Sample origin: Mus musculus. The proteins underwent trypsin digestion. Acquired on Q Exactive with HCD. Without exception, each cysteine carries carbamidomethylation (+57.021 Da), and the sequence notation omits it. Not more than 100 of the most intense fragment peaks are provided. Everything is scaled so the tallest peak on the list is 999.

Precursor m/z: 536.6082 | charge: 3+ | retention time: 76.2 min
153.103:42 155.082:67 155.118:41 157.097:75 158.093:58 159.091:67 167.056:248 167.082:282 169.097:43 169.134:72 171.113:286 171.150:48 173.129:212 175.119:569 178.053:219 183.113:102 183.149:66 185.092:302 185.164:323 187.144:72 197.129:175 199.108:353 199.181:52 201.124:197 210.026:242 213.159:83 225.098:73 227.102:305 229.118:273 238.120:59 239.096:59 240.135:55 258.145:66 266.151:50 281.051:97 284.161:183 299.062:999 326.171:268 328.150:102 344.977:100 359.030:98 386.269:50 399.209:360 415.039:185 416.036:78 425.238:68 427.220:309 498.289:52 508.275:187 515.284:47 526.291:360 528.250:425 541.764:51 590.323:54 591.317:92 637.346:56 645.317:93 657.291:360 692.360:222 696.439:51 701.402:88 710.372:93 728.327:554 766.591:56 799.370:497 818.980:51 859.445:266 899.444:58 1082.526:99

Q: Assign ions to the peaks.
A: {"175.119": "y_1", "399.209": "y_3", "528.250": "y_4", "657.291": "y_5", "728.327": "y_6", "799.370": "y_7", "1082.526": "y_10", "541.764": "y_10(2+)", "199.108": "b_2", "328.150": "b_3", "427.220": "b_4", "526.291": "b_5", "710.372": "b_7", "158.093": "y_1-17", "508.275": "b_5-18", "692.360": "b_7-18", "171.113": "a_2", "498.289": "a_5", "157.097": "internal PS-28", "167.082": "internal PS-18", "169.134": "internal VP-28", "185.092": "internal PS", "197.129": "internal VP", "201.124": "internal EV-28", "225.098": "internal SH", "227.102": "internal PE", "229.118": "internal EV", "240.135": "internal SVA-18", "258.145": "internal SVA", "266.151": "internal VPS-18", "284.161": "internal VPS", "326.171": "internal PEV", "425.238": "internal PEVV"}

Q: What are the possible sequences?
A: TPEVVPSVAAEESHR, probability 0.99

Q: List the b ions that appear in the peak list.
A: b2, b3, b4, b5 and b7.

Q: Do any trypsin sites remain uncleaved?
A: No site was missed.

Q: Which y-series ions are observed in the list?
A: y1, y3, y4, y5, y6, y7 and y10.

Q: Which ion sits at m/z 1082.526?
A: Identity of m/z 1082.526: y_10 - the last 10 residues (PSVAAEESHR), charge 1+.